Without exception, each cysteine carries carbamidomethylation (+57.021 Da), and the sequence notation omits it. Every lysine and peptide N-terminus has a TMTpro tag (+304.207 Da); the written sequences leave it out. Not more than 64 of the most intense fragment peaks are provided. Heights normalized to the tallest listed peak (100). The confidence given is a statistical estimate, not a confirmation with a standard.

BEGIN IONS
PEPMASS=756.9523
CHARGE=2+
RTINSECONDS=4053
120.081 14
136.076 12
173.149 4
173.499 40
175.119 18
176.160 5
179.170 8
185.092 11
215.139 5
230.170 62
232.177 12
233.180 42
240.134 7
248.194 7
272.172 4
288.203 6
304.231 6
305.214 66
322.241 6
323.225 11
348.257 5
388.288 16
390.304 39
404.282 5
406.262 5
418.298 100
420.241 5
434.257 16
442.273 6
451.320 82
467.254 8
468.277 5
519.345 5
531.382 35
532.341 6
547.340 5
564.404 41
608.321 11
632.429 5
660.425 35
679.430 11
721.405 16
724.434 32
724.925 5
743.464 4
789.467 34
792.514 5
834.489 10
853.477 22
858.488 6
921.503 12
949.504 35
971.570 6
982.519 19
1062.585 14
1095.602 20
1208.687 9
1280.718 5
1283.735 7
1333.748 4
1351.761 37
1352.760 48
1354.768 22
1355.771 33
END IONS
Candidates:
* LLEECLK	confident, 98%
Molecular formula: C55[13C]14H119N11[15N]4O19S
Share of listed intensity explained: 50%
Fragment matches: 305.214 whole tag, 390.304 a(1), 418.298 b(1), 451.320 y(1), 531.382 b(2), 564.404 y(2), 632.429 a(3), 660.425 b(3), 724.434 y(3), 789.467 b(4), 853.477 y(4), 921.503 a(5), 949.504 b(5), 982.519 y(5), 1062.585 b(6), 1095.602 y(6)

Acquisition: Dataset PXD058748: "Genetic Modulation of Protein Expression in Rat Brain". The analysed material came from Rattus norvegicus. Recorded for this sample: material: whole brain. Protease: trypsin. Precursors were fragmented using HCD; instrument: Orbitrap Fusion.